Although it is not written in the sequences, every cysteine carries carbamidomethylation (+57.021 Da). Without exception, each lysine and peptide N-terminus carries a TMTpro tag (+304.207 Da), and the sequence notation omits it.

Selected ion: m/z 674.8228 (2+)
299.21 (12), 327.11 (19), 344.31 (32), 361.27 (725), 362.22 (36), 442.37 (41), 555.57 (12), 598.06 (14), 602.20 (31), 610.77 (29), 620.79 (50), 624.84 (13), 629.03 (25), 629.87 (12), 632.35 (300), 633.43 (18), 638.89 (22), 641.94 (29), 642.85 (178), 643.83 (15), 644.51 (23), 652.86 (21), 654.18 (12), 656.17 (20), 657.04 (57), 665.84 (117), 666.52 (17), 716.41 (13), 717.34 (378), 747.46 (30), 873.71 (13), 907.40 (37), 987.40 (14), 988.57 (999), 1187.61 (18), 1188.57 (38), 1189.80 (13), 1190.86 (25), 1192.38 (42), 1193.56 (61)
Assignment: HCN[Deamidated]GVDWR - 98%
Error: -0.3 ppm; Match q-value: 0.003; Source protein: Eukaryotic translation initiation factor 3 subunit D (EIF3D, O15371); Organism: Homo sapiens; Measured neutral mass: 1347.631 Da; Residues the ladder does not order: G4-D6, W7-R8
Identified fragments: 344.31: y2-NH3 | 361.27: y2 | 362.22: y2 iso1 | 442.37: b1 | 632.35: y5 | 633.43: y5 iso1 | 665.84: precursor-H2O 2+ | 717.34: b3 | 747.46: y6 | 907.40: y7 | 988.57: b6

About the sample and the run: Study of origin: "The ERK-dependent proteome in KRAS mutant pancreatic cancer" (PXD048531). Sample from Homo sapiens. Conditions of this sample: material: cultured cells; health: pancreatic ductal adenocarcinoma (KRAS mutant); extract: total peptides (global proteome); multiplexed conditions: SCH772984 1 uM vs vehicle (DMSO), 1 h and 24 h; fraction: 8. enzyme=trypsin. The fragmentation method was CID, and the measurements were made on Orbitrap Fusion Lumos. Fragment masses are of low resolution, good to about 0.5 m/z.